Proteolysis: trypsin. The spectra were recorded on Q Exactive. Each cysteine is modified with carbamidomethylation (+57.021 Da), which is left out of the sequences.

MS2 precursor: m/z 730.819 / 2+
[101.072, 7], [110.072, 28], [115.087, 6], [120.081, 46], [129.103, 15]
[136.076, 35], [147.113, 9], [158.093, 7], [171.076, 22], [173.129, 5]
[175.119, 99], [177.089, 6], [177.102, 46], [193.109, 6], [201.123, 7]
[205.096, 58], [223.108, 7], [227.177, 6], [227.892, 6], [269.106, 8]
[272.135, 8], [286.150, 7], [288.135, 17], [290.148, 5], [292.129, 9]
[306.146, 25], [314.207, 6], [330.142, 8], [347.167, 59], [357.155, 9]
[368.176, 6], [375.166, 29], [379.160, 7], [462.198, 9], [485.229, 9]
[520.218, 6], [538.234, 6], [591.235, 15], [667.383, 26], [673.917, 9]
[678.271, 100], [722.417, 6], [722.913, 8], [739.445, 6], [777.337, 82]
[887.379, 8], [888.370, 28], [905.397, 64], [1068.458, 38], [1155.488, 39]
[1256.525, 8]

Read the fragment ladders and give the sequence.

The precursor has m/z 730.819 and charge 2+, which gives a neutral mass of 1459.623 Da.

y series, C-terminal residue first, counted from water plus a proton (19.018):
y1 175.119: +156.101 = R
y2 290.148: +115.029 = possibly D
y3 347.167: +57.019 = G
y4 462.198: +115.031 = D
y5 591.235: +129.037 = E
y6 678.271: +87.036 = S
y7 777.337: +99.066 = V
y8 905.397: +128.060 = Q
y9 1068.458: +163.061 = Y
y10 1155.488: +87.030 = S
y11 1256.525: +101.037 = T
MH+ - last y ion: 204.11 = a gap that could be F + G

b ladder, starting at 1.007 for a proton, read from the N-terminus:
b2 205.096: +204.089 = a gap that could be F + G
b3 306.146: +101.050 = T

Result: <gap 204.089>TSYQVSEDG<gap 115.029>R, incomplete where a mass is shown.

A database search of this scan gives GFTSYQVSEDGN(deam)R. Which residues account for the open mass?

204.089 Da is GF, whose residues add up to 204.090.
115.029 Da is N(deam), whose residues add up to 115.027.
Its calculated mass is 1459.622 Da, and the precursor gives 1459.623.

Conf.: 0.98
Fragment ions: 678.271 = y(6) | 175.119 = y(1) | 777.337 = y(7) | 905.397 = y(8) | 347.167 = y(3) | 205.096 = b(2) | 120.081 = F immonium | 177.102 = a(2) | 1155.488 = y(10) | 1068.458 = y(9) | 136.076 = Y immonium | 375.166 = b(4)-H2O | 888.370 = y(8)-NH3 | 306.146 = b(3) | 288.135 = b(3)-H2O | 591.235 = y(5) | 292.129 = int YQ | 462.198 = y(4) | 272.135 = y(2)-H2O | 887.379 = y(8)-H2O | 1256.525 = y(11) | 330.142 = y(3)-NH3 | 158.093 = y(1)-NH3 | 379.160 = int SYQ | 101.072 = Q immonium | 538.234 = b(5)-H2O | 290.148 = y(2)